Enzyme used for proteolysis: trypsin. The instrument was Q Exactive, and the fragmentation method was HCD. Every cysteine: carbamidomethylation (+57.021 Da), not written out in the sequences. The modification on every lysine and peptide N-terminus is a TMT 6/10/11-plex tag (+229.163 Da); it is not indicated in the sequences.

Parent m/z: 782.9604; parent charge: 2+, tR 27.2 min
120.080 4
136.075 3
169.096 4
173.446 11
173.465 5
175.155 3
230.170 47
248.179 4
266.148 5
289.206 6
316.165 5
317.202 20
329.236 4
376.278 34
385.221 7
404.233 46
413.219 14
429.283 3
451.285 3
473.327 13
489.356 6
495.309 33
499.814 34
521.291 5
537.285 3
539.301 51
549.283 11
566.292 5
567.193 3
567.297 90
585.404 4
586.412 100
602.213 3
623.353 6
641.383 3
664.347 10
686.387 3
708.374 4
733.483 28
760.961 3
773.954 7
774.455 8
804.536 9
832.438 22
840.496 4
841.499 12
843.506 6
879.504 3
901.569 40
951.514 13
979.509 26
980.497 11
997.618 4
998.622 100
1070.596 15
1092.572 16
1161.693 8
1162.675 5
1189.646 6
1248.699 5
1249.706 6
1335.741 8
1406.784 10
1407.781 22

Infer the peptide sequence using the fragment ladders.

In neutral form, the 2+ precursor at m/z 782.9604 has a mass of 1563.906 Da.

y series | from C-terminus | start H2O + H+ (19.018):
y1 376.278: +357.260 = K(+229.16)
y2 489.356: +113.078 = L/I
y3 586.412: +97.056 = P
y4 733.483: +147.071 = F
y6 901.569: +168.086 = possibly A + P
y7 998.622: +97.053 = P
y8 1161.693: +163.071 = Y
From the last y ion to the intact peptide (MH+): 403.22 = possibly S + S, after taking off the terminal +229.16

The b ions, taken from the N-terminus, build up from a proton (1.007):
b1 317.202: +316.195 = S with the terminal +229.16
b2 404.233: +87.031 = S
b3 567.297: +163.064 = Y
b4 664.347: +97.050 = P
b6 832.438: +168.091 = possibly A + P
b7 979.509: +147.071 = F
b9 1189.646: +210.137 = possibly L/I + P
Difference between MH+ less water and the last b ion: 357.26 = K(+229.16)

Result: SSYP[168.091]FPLK, incomplete where a mass is shown. L stands for leucine or isoleucine, which have the same mass.

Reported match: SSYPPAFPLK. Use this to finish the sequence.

Gap 168.091 -> PA (168.090)
Total: 1563.907 Da calculated, 1563.906 Da from the precursor.

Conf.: 0.99
Fragment assignments:
y3	586.412
y7	998.622
b3	567.297
a3	539.301
intact tag	230.170
b2	404.233
y6	901.569
y1	376.278
y7^2+	499.814
y4	733.483
b7	979.509
b6	832.438
b1	317.202
internal PPAF	413.219
a7	951.514
b3-H2O	549.283
b4	664.347
prec-NH3^2+	774.455
y8	1161.693
prec-H2O^2+	773.954
y2	489.356
y9 isotope	1249.706
b9	1189.646
internal PPAFPL	623.353
a1	289.206
internal PPA	266.148
y9	1248.699
internal PAF	316.165
immonium F	120.080
internal PA	169.096
y6^2+	451.285
immonium Y	136.075